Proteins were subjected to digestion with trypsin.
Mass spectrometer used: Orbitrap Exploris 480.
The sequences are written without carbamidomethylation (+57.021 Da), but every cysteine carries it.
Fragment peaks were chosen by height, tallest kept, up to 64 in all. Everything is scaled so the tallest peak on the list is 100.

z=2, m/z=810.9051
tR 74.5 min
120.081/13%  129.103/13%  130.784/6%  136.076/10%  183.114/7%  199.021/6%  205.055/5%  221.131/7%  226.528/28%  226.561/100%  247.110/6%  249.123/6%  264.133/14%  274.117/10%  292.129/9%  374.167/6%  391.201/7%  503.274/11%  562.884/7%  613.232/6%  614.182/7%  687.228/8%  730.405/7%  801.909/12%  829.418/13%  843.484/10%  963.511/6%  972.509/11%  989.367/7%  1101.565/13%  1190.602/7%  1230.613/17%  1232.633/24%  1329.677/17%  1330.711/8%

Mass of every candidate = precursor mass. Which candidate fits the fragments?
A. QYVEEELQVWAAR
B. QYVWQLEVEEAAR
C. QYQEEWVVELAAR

Select A (QYVEEELQVWAAR). b and y ions with a match: 8 for A, 4 for B and 2 for C.

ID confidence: 0.99
Fragment assignments: [(136.076, "imm Y"), (264.133, "a(2)"), (274.117, "b(2)-H2O"), (292.129, "b(2)"), (374.167, "b(3)-NH3"), (391.201, "b(3)"), (503.274, "y(4)"), (730.405, "y(6)"), (801.909, "precursor-H2O 2+"), (843.484, "y(7)"), (1101.565, "y(9)"), (1230.613, "y(10)"), (1329.677, "y(11)")]